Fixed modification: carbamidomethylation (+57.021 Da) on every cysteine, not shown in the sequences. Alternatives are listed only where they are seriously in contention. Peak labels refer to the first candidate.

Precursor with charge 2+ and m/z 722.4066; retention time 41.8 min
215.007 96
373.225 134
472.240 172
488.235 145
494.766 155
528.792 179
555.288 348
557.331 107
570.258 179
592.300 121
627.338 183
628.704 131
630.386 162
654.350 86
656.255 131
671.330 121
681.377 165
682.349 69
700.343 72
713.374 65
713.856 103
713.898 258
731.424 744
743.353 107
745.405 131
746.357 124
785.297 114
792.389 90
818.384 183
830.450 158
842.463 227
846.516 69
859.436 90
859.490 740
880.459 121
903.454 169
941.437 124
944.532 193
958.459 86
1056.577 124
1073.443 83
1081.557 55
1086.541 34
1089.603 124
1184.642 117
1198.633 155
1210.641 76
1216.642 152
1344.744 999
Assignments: y11 = 1344.744; y6 = 731.424; y7 = 859.490; precursor-NH3^2 = 713.898; y7-NH3 = 842.463; b4 = 472.240; y5 = 630.386; y10-H2O = 1198.633; y10 = 1216.642; b6 = 713.374
Assignment: VKEDLQTLQELK (prob. 0.99)
Bond coverage: 6 of 11
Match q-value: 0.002
Precursor neutral mass: 1442.799 Da
Order not shown by the fragments: E3-D4, L8-K12

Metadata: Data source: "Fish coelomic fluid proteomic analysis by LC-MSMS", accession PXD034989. Enzyme: trypsin. The instrument in this experiment was timsTOF Pro.